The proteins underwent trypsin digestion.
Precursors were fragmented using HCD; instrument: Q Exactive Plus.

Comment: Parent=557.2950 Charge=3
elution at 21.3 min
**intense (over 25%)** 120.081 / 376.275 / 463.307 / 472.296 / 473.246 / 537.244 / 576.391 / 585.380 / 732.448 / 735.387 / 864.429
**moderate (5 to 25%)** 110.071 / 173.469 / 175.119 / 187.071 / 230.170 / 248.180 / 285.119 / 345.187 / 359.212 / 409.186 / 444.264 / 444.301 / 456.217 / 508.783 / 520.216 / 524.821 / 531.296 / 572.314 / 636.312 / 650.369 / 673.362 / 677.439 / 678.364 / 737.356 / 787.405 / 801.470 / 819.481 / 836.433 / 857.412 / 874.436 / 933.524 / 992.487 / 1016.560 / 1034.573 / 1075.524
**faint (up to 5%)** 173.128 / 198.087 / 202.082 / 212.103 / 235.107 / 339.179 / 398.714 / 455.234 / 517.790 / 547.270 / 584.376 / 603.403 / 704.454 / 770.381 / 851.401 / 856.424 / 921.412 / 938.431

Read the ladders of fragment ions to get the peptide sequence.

Precursor: m/z 557.2950; charge: 3+; neutral mass: 1668.863 Da.

The y series goes from the C-terminus, and its starting value is water plus a proton (19.018):
y1 175.119: +156.101 = R
y3 409.186: +234.067 = maybe M(+15.99) + S; order not shown
y4 537.244: +128.058 = Q
y5 636.312: +99.068 = V
y6 737.356: +101.044 = T
y7 851.401: +114.045 = N
y8 938.431: +87.030 = S
Difference between MH+ and the last y ion: 731.44 = an unassigned stretch

Reading the b ions from the N-terminus, with a proton (1.007) as the start:
b1 359.212: +358.205 = E with the terminal +229.16
b2 472.296: +113.084 = L/I
b3 585.380: +113.084 = L/I
b4 732.448: +147.068 = F
b5 819.481: +87.033 = S
b6 933.524: +114.043 = N
b7 1034.573: +101.049 = T

Partial sequence: [+229.1629]-ELLFSNTVQ[234.067]R. L is written for L/I.

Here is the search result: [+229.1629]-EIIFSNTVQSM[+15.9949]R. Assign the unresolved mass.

SM[+15.9949] accounts for the 234.067 gap (calc. 234.067).
Whole peptide: calculated 1668.871 Da, measured 1668.863.

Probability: 99%
Peaks accounted for:
- 175.119: y(1)
- 409.186: y(3)
- 537.244: y(4)
- 636.312: y(5)
- 737.356: y(6)
- 851.401: y(7)
- 938.431: y(8)
- 359.212: b(1)
- 472.296: b(2)
- 585.380: b(3)
- 732.448: b(4)
- 819.481: b(5)
- 933.524: b(6)
- 1034.573: b(7)
- 345.187: y(3)-CH4SO
- 473.246: y(4)-CH4SO
- 520.216: y(4)-NH3
- 572.314: y(5)-CH4SO
- 673.362: y(6)-CH4SO
- 787.405: y(7)-CH4SO
- 874.436: y(8)-CH4SO
- 921.412: y(8)-NH3
- 801.470: b(5)-H2O
- 1016.560: b(7)-H2O
- 444.301: a(2)
- 704.454: a(4)
- 202.082: SN internal
- 235.107: FS internal
- 120.081: imm. F
- 230.170: whole tag
Probably co-isolated: [+229.1629]-VDSFGEQTLSK[+229.1629] (3+, m/z 556.98): y(1) 376.275, b(2) 444.264, y(2) 463.307, b(3) 531.296, y(3) 576.391, y(4) 677.439, b(4) 678.364, b(5) 735.387, b(6) 864.429, b(7) 992.487